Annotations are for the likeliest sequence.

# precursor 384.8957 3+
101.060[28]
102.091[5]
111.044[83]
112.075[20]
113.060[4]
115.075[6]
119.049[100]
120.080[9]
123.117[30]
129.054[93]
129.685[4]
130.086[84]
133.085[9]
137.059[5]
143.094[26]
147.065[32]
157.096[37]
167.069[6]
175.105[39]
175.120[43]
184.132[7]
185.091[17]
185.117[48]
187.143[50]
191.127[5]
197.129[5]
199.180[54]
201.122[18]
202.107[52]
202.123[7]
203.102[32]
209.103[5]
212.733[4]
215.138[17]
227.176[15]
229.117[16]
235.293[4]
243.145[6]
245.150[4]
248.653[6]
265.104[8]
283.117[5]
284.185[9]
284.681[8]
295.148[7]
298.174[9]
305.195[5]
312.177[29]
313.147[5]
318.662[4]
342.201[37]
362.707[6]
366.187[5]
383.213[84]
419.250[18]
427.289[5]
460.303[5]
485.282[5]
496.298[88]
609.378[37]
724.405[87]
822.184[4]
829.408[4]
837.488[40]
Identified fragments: y1 = 175.120 | y2 = 312.177 | y3 = 383.213 | y4 = 496.298 | y4^2+ = 248.653 | y5 = 609.378 | y5^2+ = 305.195 | y6 = 724.405 | y6^2+ = 362.707 | y7 = 837.488 | y7^2+ = 419.250 | b2 = 203.102 | y2-NH3 = 295.148 | y3-NH3 = 366.187 | b2-H2O = 185.091 | b3-H2O = 298.174 | a2 = 175.105 | internal LLD = 342.201
Possible sequences:
1. TTLLDILAHR, 0.99
Elemental formula: C51H89N15O15
Backbone bonds with an ion: 8 of 9
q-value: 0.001
Taxon: Dictyostelium discoideum
Measured neutral mass: 1151.665 Da
Order not shown by the fragments: none

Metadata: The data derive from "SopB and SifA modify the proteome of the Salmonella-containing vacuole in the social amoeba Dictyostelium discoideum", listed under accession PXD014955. The study covers Dictyostelium discoideum and Salmonella enterica subsp. enterica serovar Typhimurium str. 14028S. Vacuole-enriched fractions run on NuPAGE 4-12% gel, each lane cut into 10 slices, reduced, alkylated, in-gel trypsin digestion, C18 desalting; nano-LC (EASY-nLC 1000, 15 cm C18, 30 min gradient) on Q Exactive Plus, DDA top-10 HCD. The digesting enzyme was trypsin. Fragmentation technique: HCD.